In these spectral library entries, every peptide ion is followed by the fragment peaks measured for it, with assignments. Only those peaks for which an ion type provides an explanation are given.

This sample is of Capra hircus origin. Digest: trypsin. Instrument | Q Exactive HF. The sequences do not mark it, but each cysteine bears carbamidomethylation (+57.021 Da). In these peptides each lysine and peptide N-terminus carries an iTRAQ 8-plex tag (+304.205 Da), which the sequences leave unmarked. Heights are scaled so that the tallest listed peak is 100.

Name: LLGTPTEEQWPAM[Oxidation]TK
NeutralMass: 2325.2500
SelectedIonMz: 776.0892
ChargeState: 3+
mz_values: [101.071, 102.055, 159.091, 390.298, 418.292, 434.245, 451.319, 531.378, 534.347, 552.362, 588.401, 635.399, 671.439, 689.450, 699.401, 803.496, 867.486, 1016.579, 1145.635, 1273.694]
intensity_values: [21, 11, 100, 7, 44, 15, 28, 27, 7, 24, 17, 11, 8, 33, 9, 42, 21, 8, 9, 15]
ann: ["imm(Q)", "imm(E)", "imm(W)", "a1", "b1", "y5++", "y1", "b2", "y2-H2O", "y2", "b3", "y3-CH4SO", "b4-H2O", "b4", "y3", "y5-CH4SO", "y5", "b7", "b8", "b9"]
Assignment confidence: very high, 99%

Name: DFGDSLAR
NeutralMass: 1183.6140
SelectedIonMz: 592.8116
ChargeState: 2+
mz_values: [112.087, 158.093, 175.119, 229.131, 420.235, 446.272, 739.351, 765.389, 808.366, 826.386]
intensity_values: [13, 14, 91, 33, 70, 100, 43, 76, 14, 26]
ann: ["imm(R-NH3)", "y1-NH3", "y1", "y2-NH3", "b1", "y4", "b4", "y7", "b5-H2O", "b5"]
Assignment confidence: high, 95%

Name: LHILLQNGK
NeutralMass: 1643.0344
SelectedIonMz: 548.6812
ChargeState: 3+
mz_values: [101.071, 110.071, 278.180, 305.208, 334.722, 418.293, 451.315, 508.339, 555.350, 605.354, 622.378, 668.439, 733.415, 750.437, 863.518, 976.612]
intensity_values: [10, 100, 41, 24, 22, 25, 39, 21, 17, 7, 28, 14, 11, 22, 15, 7]
ann: ["imm(Q)", "imm(H)", "b2++", "whole tag", "b3++", "b1", "y1", "y2", "b2", "y3-NH3", "y3", "b3", "y4-NH3", "y4", "y5", "y6"]
Assignment confidence: very high, 99%

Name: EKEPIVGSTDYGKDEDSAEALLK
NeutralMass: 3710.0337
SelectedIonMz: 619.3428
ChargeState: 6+
mz_values: [102.055, 129.103, 136.076, 157.097, 159.077, 183.150, 201.088, 211.144, 217.082, 245.076, 282.703, 305.209, 433.778, 434.252, 451.316, 489.297, 498.299, 546.826, 562.350, 564.399, 603.368, 605.353, 652.903, 677.486, 681.410, 715.925, 748.521, 832.965, 995.596]
intensity_values: [24, 4, 25, 4, 4, 14, 8, 6, 5, 5, 5, 17, 29, 15, 76, 4, 100, 24, 5, 39, 49, 6, 15, 7, 7, 4, 4, 12, 4]
ann: ["imm(E)", "int(VG-CO)", "imm(Y)", "int(VG)", "int(SA)", "int(PI-CO)", "int(AE)", "int(PI)", "int(TD)", "int(DE)", "y2++", "whole tag", "b2++", "b1", "y1", "b3-H2O++", "b3++", "b4++", "int(KE)", "y2", "b5++", "int(GKD)", "b6++", "y3", "b7++", "b8-H2O++", "y4", "b10++", "b3"]
Assignment confidence: very high, 99%